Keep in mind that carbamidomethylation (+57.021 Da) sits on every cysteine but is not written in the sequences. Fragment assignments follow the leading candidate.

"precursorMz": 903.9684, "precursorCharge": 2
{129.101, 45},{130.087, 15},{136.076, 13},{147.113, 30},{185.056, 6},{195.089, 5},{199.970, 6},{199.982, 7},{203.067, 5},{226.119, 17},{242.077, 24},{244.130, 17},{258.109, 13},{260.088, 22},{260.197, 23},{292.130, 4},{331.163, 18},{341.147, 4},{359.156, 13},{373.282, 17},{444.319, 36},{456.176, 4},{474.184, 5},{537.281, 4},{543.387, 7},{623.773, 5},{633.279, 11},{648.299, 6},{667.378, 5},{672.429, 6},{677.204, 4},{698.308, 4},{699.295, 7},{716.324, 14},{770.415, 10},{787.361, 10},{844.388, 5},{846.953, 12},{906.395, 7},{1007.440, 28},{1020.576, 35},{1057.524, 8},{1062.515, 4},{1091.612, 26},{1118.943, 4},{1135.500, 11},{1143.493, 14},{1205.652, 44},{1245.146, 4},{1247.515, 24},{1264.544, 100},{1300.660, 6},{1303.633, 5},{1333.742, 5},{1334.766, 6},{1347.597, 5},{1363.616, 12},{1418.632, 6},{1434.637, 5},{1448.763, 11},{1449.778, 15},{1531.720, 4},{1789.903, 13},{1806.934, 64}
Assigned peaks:
  147.113 y1 +K
  260.197 y2 +L
  373.282 y3 +L
  543.387 y5 +AV
  1333.742 y12
  667.378 y12^2
  1448.763 y13 +D
  244.130 b2 +KD
  359.156 b3 +D
  474.184 b4 +D
  1264.544 b11
  1434.637 b13 +AV
  129.101 y1-H2O
  130.087 y1-NH3
  226.119 b2-H2O
  341.147 b3-H2O
  456.176 b4-H2O
  906.395 b8-NH3
  1247.515 b11-NH3
  623.773 b11-H2O^2
  331.163 a3
  1806.934 precursor
  136.076 immonium Y
  1449.778 y13 isotope
Best match: KDDDGTKYN(-nh3)PFAVLLK
P(correct): 0.25
Other candidates: n/a
Observed mass: 1805.922 Da

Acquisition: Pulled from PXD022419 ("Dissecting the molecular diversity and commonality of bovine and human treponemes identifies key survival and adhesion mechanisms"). The sample: organism: Treponema phagedenis; material: cell pellet. Protease used: trypsin. These spectra were measured on Q Exactive.